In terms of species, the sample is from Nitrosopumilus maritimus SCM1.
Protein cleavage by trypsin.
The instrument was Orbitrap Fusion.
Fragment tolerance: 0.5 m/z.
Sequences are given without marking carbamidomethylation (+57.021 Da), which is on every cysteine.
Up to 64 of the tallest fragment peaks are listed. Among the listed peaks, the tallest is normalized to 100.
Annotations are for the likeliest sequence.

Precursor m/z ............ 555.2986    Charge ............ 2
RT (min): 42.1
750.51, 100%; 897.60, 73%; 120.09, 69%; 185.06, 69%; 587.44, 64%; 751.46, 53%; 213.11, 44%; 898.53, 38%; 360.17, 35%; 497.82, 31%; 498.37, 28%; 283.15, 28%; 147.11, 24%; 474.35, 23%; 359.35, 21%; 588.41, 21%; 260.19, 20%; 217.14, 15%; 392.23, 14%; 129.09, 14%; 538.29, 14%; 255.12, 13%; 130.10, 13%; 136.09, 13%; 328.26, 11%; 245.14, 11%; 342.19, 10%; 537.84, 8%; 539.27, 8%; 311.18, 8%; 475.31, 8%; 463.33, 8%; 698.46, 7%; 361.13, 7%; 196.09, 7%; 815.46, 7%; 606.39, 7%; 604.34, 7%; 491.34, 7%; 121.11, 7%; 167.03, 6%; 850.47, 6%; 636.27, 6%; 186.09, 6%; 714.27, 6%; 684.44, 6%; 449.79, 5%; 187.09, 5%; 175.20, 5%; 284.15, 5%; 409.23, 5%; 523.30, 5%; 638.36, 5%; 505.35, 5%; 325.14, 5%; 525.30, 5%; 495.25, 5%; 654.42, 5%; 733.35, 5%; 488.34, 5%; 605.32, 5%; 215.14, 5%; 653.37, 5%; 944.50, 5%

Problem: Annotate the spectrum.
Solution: y6 (750.51) | y7 (897.60) | immonium F (120.09) | a2 (185.06) | y5 (587.44) | b2 (213.11) | y7+i (898.53) | b3 (360.17) | y8^2 (497.82) | y1 (147.11) | y4 (474.35) | y3 (359.35) | y5+i (588.41) | y2 (260.19) | y1-H2O (129.09) | immonium Y (136.09) | b3-H2O (342.19) | y4+i (475.31) | b3+i (361.13) | b7 (850.47) | b5 (636.27) | b4 (523.30) | b4-H2O (505.35) | a4 (495.25) | b6-H2O (733.35)

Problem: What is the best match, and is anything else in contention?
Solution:
* DPFYLDVLK	very strong